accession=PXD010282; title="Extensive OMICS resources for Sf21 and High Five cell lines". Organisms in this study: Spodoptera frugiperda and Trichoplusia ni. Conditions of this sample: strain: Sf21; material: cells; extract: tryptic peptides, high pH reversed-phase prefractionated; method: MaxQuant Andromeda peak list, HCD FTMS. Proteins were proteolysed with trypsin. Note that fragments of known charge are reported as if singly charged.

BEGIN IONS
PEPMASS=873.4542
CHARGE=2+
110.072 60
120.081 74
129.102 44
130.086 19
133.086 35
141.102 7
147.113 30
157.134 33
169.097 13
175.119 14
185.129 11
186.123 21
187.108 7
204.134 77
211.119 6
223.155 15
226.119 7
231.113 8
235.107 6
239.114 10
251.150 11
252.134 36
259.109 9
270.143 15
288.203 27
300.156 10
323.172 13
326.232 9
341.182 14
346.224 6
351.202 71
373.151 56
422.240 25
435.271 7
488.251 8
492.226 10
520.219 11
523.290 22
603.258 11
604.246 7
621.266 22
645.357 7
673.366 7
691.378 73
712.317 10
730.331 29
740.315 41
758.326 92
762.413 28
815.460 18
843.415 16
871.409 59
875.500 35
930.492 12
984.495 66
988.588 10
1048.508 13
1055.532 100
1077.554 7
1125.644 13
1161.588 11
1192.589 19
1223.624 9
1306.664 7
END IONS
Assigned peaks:
147.11: y1
204.13: y2
351.20: y3
422.24: y4
523.29: y5
691.38: y7
762.41: y8
875.50: y9
988.59: y10
1125.64: y11
259.11: b2
373.15: b3
520.22: b4
621.27: b5
758.33: b6
871.41: b7
984.50: b8
1055.53: b9
1223.62: b11
129.10: y1-H2O
130.09: y1-NH3
186.12: y2-H2O
187.11: y2-NH3
673.37: y7-H2O
603.26: b5-H2O
604.25: b5-NH3
740.32: b6-H2O
1306.66: b12-H2O
231.11: a2
492.23: a4
730.33: a6
843.42: a7
141.10: int(AP-CO)
157.13: int(LA-CO)
169.10: int(AP)
185.13: int(LA)
211.12: int(TH-CO)
223.16: int(HI-CO)
239.11: int(TH)
251.15: int(HI)
252.13: int(PAT-H2O)
270.14: int(PAT)
341.18: int(APAT)
435.27: int(HILA)
488.25: int(PATAF)
110.07: immonium H
120.08: immonium F
Hits:
1. [Gln->pyro-Glu]-QFNFTHILAPATAFGK | secure
Modifications: cyclisation to pyroglutamate on the N-terminus; Error: +0.1 ppm; Cleavages seen: 13 of 15; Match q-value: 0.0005; Precursor neutral mass: 1744.894 Da